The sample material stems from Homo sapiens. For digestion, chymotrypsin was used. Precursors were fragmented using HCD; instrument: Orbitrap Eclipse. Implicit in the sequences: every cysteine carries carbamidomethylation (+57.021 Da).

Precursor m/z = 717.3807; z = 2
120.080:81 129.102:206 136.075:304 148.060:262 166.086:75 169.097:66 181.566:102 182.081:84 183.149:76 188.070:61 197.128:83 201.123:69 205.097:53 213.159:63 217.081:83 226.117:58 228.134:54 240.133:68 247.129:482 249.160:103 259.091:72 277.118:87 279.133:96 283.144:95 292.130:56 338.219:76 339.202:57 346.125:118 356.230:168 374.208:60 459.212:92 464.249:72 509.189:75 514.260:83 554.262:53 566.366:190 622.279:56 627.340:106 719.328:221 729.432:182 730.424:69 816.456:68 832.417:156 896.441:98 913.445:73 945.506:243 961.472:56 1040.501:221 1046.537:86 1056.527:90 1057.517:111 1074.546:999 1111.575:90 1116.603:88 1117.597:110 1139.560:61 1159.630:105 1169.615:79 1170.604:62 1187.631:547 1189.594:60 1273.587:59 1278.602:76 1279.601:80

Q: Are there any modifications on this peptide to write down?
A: None.

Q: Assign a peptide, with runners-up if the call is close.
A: KNLPIYSEEIVE (0.99)

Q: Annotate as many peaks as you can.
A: 148.060 -> y1 +E | 247.129 -> y2 +V | 356.230 -> b3 +KNL | 566.366 -> b5 +PI | 729.432 -> b6 +Y | 816.456 -> b7 +S | 945.506 -> b8 +E | 1074.546 -> b9 +E | 1187.631 -> b10 +I | 226.117 -> b2-NH3 | 338.219 -> b3-H2O | 339.202 -> b3-NH3 | 464.249 -> b8-H2O 2+ | 1056.527 -> b9-H2O | 1057.517 -> b9-NH3 | 1169.615 -> b10-H2O | 1170.604 -> b10-NH3 | 1159.630 -> a10 | 213.159 -> int IV | 217.081 -> int SE | 228.134 -> int NL | 259.091 -> int EE | 346.125 -> int SEE | 374.208 -> int PIY | 459.212 -> int SEEI | 509.189 -> int YSEE | 719.328 -> int PIYSEE | 136.075 -> Imm-Y